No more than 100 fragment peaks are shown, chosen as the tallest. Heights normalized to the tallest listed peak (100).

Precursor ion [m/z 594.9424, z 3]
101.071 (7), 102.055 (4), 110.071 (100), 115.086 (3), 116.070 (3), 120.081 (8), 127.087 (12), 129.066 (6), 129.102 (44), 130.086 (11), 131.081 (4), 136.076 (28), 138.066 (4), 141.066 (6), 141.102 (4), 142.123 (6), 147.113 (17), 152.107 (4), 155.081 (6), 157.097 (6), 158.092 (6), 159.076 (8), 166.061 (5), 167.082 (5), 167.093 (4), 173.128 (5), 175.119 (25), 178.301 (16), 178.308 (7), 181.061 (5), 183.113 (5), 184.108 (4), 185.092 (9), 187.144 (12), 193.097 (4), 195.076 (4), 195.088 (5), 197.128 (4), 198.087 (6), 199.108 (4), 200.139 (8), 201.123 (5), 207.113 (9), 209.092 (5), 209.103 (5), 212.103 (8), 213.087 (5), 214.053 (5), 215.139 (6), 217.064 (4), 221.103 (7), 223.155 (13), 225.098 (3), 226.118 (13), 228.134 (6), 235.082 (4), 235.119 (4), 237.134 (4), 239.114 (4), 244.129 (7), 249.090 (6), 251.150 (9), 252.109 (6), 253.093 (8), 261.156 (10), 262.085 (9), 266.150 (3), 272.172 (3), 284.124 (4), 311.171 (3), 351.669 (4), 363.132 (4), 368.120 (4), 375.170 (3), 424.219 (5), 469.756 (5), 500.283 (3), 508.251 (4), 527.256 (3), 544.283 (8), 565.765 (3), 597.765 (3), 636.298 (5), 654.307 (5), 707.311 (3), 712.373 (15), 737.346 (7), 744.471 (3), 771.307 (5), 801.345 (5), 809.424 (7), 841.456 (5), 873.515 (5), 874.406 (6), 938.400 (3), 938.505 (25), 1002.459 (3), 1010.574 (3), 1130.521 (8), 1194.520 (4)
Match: LTM[Oxidation]NLGAGAHTM[Oxidation]EYNK (confidence 99%)
Bond coverage: 8 of 15; Source protein: Laminin subunit alpha (O3P69_010835, A0AAW0TGI6); Location: 2762-2777; Observed mass: 1781.805 Da; Stretches of unproven order: L1-T2, M3-N4, G6-A9, T11-E13
Assignments: 102.055: Imm-E; 110.071: Imm-H; 129.102: y1-H2O; 130.086: y1-NH3; 131.081: y2++; 136.076: Imm-Y; 147.113: y1; 187.144: a2; 197.128: b2-H2O; 215.139: b2; 244.129: y2-NH3; 261.156: y2; 363.132: int TM[Oxidation]N; 375.170: int M[Oxidation]NL; 424.219: y3; 565.765: y11-CH4SO++; 597.765: y11++; 636.298: y5-CH4SO; 654.307: y12++; 737.346: y6-CH4SO; 801.345: y6; 874.406: y7-CH4SO; 938.400: y7; 1002.459: y9-CH4SO; 1130.521: y11-CH4SO; 1194.520: y11

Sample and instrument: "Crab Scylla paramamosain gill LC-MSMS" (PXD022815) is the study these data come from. Organism of origin: Scylla paramamosain. Digestion: trypsin. Data were collected with HCD fragmentation on Orbitrap Fusion Lumos.